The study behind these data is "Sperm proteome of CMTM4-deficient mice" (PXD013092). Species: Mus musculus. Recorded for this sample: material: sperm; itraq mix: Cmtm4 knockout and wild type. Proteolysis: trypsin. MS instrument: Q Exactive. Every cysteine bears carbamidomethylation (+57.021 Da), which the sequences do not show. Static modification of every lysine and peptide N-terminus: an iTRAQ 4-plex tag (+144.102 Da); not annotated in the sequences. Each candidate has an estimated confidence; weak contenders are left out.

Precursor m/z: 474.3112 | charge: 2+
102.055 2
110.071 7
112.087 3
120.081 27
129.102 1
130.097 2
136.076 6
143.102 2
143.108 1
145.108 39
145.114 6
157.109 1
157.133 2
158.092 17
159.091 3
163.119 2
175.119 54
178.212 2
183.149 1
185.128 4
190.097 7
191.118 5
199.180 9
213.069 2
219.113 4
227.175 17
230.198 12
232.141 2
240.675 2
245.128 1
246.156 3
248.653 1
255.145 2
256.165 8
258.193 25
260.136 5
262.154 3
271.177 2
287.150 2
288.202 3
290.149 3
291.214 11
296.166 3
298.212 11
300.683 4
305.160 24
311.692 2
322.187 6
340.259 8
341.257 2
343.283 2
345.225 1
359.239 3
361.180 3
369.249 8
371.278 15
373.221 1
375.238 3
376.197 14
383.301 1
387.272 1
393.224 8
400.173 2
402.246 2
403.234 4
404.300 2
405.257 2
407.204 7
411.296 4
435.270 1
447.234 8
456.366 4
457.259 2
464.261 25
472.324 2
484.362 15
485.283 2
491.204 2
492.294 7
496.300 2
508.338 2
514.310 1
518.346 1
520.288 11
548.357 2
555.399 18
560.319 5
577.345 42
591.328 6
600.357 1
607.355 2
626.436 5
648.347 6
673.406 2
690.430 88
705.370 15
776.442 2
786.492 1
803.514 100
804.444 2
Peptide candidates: {"IILAAFR": 0.99}
PTMs: only the fixed ones
Molecular formula: C43[13C]3H78N11[15N]O9
Theoretical neutral mass: 946.6086 Da
Share of listed intensity explained: 64%
Protein: V-type proton ATPase subunit H (Atp6v1h, Q8BVE3)
Protein's organism: Mus musculus
Measured neutral mass: 946.608 Da
Order not fixed by the main ion series: none
Labelled peaks: 690.430 is y(6), 175.119 is y(1), 577.345 is y(5), 145.108 is whole tag, 120.081 is immonium F, 258.193 is b(1), 464.261 is y(4), 305.160 is y(2)-NH3, 555.399 is b(4), 158.092 is y(1)-NH3, 227.175 is IL internal, 371.278 is b(2), 484.362 is b(3), 376.197 is y(3)-NH3, 230.198 is a(1), 298.212 is ILA internal, 199.180 is IL-CO internal, 393.224 is y(3), 369.249 is ILAA internal, 447.234 is y(4)-NH3, 256.165 is LAA internal, 322.187 is y(2), 626.436 is b(5), 191.118 is AF-CO internal, 560.319 is y(5)-NH3, 219.113 is AF internal, 456.366 is a(3), 185.128 is LA internal, 403.234 is LAAF internal, 112.087 is immonium R-NH3, 290.149 is AAF internal, 157.133 is LA-CO internal, 673.406 is y(6)-NH3, 343.283 is a(2), 157.109 is y(1)-H2O